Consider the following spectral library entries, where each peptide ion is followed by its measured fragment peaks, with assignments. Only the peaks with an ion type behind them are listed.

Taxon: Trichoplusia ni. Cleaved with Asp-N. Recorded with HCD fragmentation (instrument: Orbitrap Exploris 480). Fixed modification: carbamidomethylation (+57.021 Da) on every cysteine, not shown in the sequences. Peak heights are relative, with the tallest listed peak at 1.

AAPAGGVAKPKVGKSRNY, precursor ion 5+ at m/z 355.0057
129.066;0.06 = int(AG)|136.076;0.27 = Imm-Y|141.103;0.32 = int(AP-CO)|143.082;0.31 = b2|169.098;0.19 = int(AP)|171.113;0.04 = int(VA)|186.088;0.05 = int(AGG)|186.125;0.05 = int(GK)|200.139;0.17 = int(AK)|214.119;0.06 = int(GGV)|
226.119;0.12 = int(PAG)|226.155;0.25 = int(KP)|240.135;0.07 = b3|283.140;0.28 = int(PAGG)|285.156;0.06 = int(AGGV)|311.173;0.03 = b4|325.225;0.11 = int(PKV)|325.669;0.04 = y5-NH3²⁺|326.591;0.08 = y16⁵⁺|326.791;0.06 = y16⁵⁺ iso1|
350.202;0.11 = y9³⁺|362.691;0.06 = y6²⁺|382.211;0.10 = int(PAGGV)|412.227;0.12 = y7²⁺|416.579;0.17 = y11³⁺|425.217;0.03 = b6|449.601;0.05 = y12³⁺|449.936;0.06 = y12³⁺ iso1|468.610;0.11 = y13³⁺|476.270;0.14 = y8²⁺|
487.616;0.29 = y14³⁺|510.342;0.04 = int(PKVGK)|511.295;0.27 = y15³⁺|516.287;0.10 = y9-NH3²⁺|524.799;1.00 = y9²⁺|539.258;0.23 = y4|580.338;0.04 = y10-NH3²⁺|588.845;0.13 = y10²⁺|624.364;0.28 = y11²⁺|667.356;0.05 = y5|
702.413;0.03 = y13²⁺|702.909;0.04 = y13²⁺ iso1|724.373;0.45 = y6|730.916;0.12 = y14²⁺|823.444;0.31 = y7|951.538;0.04 = y8|1048.589;0.13 = y9
ID confidence: confident

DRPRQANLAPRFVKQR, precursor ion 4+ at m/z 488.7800
120.081;0.11 = Imm-F|175.119;0.22 = y1|255.109;0.17 = b2-NH3|263.148;0.06 = b4²⁺|272.135;0.08 = b2|339.210;0.04 = y5²⁺|419.717;0.09 = b7²⁺|425.905;0.11 = b11³⁺|431.271;0.05 = y3|460.025;1.00 = y15⁴⁺|
460.276;0.88 = y15⁴⁺ iso1|465.784;0.14 = y7²⁺|476.257;0.05 = b8²⁺|484.276;0.13 = precursor-H2O⁴⁺|484.525;0.80 = precursor-NH3⁴⁺|484.776;0.80 = precursor-NH3⁴⁺ iso1|501.304;0.11 = y8²⁺|501.805;0.14 = y8²⁺ iso1|511.778;0.10 = b9²⁺|525.289;0.05 = b4|
550.651;0.08 = b14³⁺|557.846;0.17 = y9²⁺|560.998;0.54 = y14³⁺|593.342;0.12 = b15³⁺|593.674;0.15 = b15³⁺ iso1|606.353;0.06 = y10-NH3²⁺|614.867;0.14 = y10²⁺|615.370;0.14 = y10²⁺ iso1|629.841;0.07 = b11-NH3²⁺|636.326;0.05 = b5-NH3|
650.386;0.06 = y11²⁺|650.885;0.07 = y11²⁺ iso1|677.410;0.07 = y5|705.902;0.06 = y12-NH3²⁺|707.365;0.06 = b6-NH3|714.414;0.08 = y12²⁺|821.395;0.08 = b7-NH3
ID confidence: confident

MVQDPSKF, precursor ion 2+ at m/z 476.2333
120.081;0.36 = Imm-F|166.087;0.06 = y1|203.121;1.00 = a2|231.116;0.17 = b2|239.637;0.07 = y4²⁺|294.182;0.15 = y2|313.187;0.25 = int(PSK)|352.174;0.05 = y6-H2O²⁺|359.175;0.05 = b3|381.216;0.04 = y3|
428.216;0.04 = int(DPSK)|478.266;0.42 = y4|593.295;0.07 = y5|703.343;0.12 = y6-H2O|704.327;0.17 = y6-NH3|721.354;0.15 = y6|820.423;0.11 = y7
ID confidence: confident

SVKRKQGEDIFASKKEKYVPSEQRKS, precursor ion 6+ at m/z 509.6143
120.081;1.00 = Imm-F|136.076;0.11 = Imm-Y|159.113;0.36 = a2|185.092;0.03 = int(PS)|187.108;0.04 = b2|191.118;0.04 = int(FA-CO)|216.135;0.06 = y2-H2O|219.113;0.04 = int(FA)|259.657;0.04 = y4²⁺|277.816;0.03 = y7³⁺|
343.521;0.16 = b9³⁺|407.214;0.06 = y7-H2O²⁺|407.709;0.04 = y7-NH3²⁺|416.220;0.87 = y7²⁺|457.265;0.08 = b8²⁺|465.755;0.07 = y8²⁺|505.775;0.07 = b9-H2O²⁺|506.268;0.09 = b9-NH3²⁺|506.776;0.07 = precursor-NH3⁶⁺|514.778;0.74 = b9²⁺|
518.306;0.09 = y4|536.303;0.05 = y13³⁺|562.809;0.07 = b10-NH3²⁺|565.313;0.17 = y14³⁺|571.320;0.78 = b10²⁺|588.992;0.31 = y15³⁺|629.337;0.03 = y5-H2O|638.015;0.08 = y16³⁺|644.855;0.14 = b11²⁺|647.346;0.12 = y5|
680.373;0.05 = b12²⁺|680.875;0.05 = b12²⁺ iso1|726.391;0.06 = int(PSEQRK)|734.380;0.23 = y6|739.904;0.07 = y12²⁺|740.401;0.09 = y12²⁺ iso1|813.424;0.03 = y7-H2O|831.432;0.63 = y7|930.501;0.04 = y8
ID confidence: confident

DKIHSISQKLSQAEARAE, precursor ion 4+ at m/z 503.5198
226.119;0.20 = b2-H2O|244.130;0.31 = b2|247.640;0.26 = b4²⁺|291.157;0.38 = b5²⁺|357.189;0.15 = y3-H2O|446.236;1.00 = y4|494.274;0.20 = b4|499.270;0.17 = precursor-NH3⁴⁺|499.517;0.19 = precursor-NH3⁴⁺ iso1|543.286;0.22 = y10-NH3²⁺|
551.799;0.23 = y10²⁺|575.278;0.85 = y5|581.307;0.28 = b5|607.319;0.18 = y11-NH3²⁺|646.310;0.18 = y6|650.831;0.24 = y12-NH3²⁺|659.344;0.50 = y12²⁺|774.381;0.20 = y7|843.394;0.21 = y8-H2O|861.405;0.84 = y8|
974.497;0.36 = y9|1102.599;0.18 = y10
ID confidence: confident